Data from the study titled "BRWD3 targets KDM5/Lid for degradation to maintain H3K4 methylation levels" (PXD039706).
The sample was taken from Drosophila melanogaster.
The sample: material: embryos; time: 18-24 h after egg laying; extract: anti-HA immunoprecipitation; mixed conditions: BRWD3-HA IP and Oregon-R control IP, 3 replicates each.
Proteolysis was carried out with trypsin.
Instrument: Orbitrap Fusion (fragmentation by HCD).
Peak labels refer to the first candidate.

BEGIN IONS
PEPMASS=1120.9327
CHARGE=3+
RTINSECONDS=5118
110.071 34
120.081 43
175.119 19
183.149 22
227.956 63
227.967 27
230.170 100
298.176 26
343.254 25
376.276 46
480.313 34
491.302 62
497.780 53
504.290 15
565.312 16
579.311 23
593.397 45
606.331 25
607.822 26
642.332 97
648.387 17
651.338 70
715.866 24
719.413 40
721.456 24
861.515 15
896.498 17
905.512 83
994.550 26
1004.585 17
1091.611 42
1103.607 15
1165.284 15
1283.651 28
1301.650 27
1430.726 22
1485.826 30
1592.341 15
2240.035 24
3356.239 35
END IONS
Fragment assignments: imm H 110.071 | imm F 120.081 | intact tag 230.170 | SPL internal 298.176 | b1 343.254 | y1 376.276 | b2 480.313 | y2 491.302 | b7^2+ 497.780 | b8^2+ 579.311 | b3 593.397 | y3 606.331 | b9^2+ 607.822 | b10-H2O^2+ 642.332 | b10^2+ 651.338 | b11-H2O^2+ 715.866 | y4 719.413 | b4 721.456 | b6-H2O 861.515 | y6 905.512 | b7 994.550 | y7 1004.585 | y8 1091.611 | b10-H2O 1283.651 | b11-H2O 1430.726 | y12 1485.826
Rank 1: (tmt)-LHLQGTDYGSFLANEPSPLSVSVIDDK(tmt)
Estimated confidence: 99%
Mods: a TMT 6/10/11-plex tag on the N-terminus and a TMT 6/10/11-plex tag on K27
Precursor error: +3.2 ppm
Bond coverage: 16 of 26
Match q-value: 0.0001
Observed mass: 3359.776 Da
Order taken from the database: G5-D7, F11-E15, P16-L19, S22-V23